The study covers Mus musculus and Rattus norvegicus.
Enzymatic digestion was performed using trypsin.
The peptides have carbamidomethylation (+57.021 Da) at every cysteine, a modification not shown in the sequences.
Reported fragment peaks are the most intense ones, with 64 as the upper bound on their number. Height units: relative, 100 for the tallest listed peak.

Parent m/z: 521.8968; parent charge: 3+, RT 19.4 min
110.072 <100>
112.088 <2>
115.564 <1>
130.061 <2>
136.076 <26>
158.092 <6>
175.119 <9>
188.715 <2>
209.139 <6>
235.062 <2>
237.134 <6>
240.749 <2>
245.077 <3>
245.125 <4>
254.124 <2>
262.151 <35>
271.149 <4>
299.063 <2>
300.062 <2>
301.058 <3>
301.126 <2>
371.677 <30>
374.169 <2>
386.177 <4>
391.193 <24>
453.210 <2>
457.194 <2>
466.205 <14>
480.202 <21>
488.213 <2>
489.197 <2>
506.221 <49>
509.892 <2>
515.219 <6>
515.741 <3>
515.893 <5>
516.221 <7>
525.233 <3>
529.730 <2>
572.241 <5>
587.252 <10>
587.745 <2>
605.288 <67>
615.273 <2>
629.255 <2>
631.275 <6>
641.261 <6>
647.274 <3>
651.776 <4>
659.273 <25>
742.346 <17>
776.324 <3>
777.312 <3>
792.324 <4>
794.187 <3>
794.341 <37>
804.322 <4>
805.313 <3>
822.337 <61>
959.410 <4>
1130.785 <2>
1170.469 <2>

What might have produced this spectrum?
{"NRDEGSYHVDESR": "confident"}

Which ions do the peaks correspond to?
imm H (110.072); imm R-NH3 (112.088); imm Y (136.076); y1-NH3 (158.092); y1 (175.119); internal HV-CO (209.139); internal HV (237.134); internal DE (245.077); y2-NH3 (245.125); b2-NH3 (254.124); y2 (262.151); b2 (271.149); internal YH (301.126); y6²⁺ (371.677); y3-NH3 (374.169); b3 (386.177); y3 (391.193); y7²⁺ (453.210); b8²⁺ (480.202); y4-H2O (488.213); y4-NH3 (489.197); y4 (506.221); b4 (515.219); prec-H2O³⁺ (515.893); prec-NH3³⁺ (516.221); y9²⁺ (525.233); b9²⁺ (529.730); b5 (572.241); b10²⁺ (587.252); y5 (605.288); a6 (631.275); b6-H2O (641.261); y11²⁺ (647.274); b11²⁺ (651.776); b6 (659.273); y6 (742.346); a7 (794.341); b7-H2O (804.322); b7-NH3 (805.313); b7 (822.337)

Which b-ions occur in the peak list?
b2, b3, b4, b5, b6, b7, b8, b9, b10 and b11.